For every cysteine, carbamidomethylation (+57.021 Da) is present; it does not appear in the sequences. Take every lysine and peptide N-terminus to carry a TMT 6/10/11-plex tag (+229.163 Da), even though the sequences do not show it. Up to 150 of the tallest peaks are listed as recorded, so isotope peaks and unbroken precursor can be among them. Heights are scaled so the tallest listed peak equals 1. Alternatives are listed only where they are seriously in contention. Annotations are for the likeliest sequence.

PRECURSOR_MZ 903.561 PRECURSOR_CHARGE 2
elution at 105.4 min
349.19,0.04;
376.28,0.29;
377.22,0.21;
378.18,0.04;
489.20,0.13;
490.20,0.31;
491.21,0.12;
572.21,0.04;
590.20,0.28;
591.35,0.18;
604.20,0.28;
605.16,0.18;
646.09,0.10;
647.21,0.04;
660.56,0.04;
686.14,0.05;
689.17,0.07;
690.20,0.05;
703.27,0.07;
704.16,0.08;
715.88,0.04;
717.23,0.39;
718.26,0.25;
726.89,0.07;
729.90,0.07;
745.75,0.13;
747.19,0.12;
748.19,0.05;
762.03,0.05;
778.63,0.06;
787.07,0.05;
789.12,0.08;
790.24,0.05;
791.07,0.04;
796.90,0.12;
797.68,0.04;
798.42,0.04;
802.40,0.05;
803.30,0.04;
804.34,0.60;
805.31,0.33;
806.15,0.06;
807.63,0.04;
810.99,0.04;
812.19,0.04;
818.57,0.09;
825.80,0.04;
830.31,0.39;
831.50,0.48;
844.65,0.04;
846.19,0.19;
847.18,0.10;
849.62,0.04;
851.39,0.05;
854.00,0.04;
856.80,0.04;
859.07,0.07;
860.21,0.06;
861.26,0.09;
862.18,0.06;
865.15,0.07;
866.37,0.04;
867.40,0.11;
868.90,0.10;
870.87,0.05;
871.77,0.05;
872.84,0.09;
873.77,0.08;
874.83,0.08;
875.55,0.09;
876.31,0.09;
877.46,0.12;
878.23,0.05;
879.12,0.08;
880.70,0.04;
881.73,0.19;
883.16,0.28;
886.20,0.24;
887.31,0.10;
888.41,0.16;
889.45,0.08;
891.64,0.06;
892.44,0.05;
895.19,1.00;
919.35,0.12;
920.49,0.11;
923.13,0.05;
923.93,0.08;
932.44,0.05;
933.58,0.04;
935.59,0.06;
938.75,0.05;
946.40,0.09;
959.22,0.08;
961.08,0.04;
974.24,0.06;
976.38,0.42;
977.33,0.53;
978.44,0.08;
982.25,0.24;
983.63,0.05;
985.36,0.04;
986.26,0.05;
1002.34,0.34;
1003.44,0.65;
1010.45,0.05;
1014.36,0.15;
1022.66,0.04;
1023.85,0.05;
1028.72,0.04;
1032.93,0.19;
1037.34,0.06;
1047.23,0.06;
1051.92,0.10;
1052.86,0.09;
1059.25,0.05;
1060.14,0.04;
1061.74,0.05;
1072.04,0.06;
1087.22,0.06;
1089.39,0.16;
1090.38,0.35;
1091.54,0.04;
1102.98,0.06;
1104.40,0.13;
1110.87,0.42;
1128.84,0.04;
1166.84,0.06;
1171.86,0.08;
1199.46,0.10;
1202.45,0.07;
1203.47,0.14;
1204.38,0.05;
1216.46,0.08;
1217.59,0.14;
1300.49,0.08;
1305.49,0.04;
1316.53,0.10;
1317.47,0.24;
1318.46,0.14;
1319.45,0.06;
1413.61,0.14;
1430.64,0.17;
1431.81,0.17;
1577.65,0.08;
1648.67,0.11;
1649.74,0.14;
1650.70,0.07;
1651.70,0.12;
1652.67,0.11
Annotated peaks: 489.20 -> y2 | 590.20 -> y3 | 703.27 -> y4 | 804.34 -> y5 | 919.35 -> y6 | 976.38 -> y7 | 1089.39 -> y8 | 1316.53 -> y10 | 490.20 -> b2 | 604.20 -> b3 | 717.23 -> b4 | 830.31 -> b5 | 1002.34 -> b7 | 1216.46 -> b9 | 1317.47 -> b10 | 1430.64 -> b11 | 572.21 -> y3-H2O | 985.36 -> b7-NH3 | 1199.46 -> b9-NH3 | 1300.49 -> b10-NH3 | 1413.61 -> b11-NH3 | 689.17 -> a4 | 802.40 -> a5 | 895.19 -> prec-NH3++ | 491.21 -> b2 13C | 805.31 -> y5 13C | 1318.46 -> b10 13C | 1431.81 -> b11 13C
Sequence: FLNLLGDTITLK
Confidence: confident, 99%
Elemental formula: C79[13C]8H146N16[15N]2O22; Theoretical neutral mass: 1805.1068 Da; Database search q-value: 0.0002; Measured neutral mass: 1805.107 Da

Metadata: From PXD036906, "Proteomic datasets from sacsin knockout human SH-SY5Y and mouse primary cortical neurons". Origin (species): Mus musculus. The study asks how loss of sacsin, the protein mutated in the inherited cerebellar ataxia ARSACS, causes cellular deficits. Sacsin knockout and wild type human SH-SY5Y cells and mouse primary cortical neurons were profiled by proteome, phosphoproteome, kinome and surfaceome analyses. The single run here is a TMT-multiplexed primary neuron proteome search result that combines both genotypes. Peptides were generated by digestion with trypsin. These are CID spectra. Expect fragment mass errors of up to 0.5 m/z.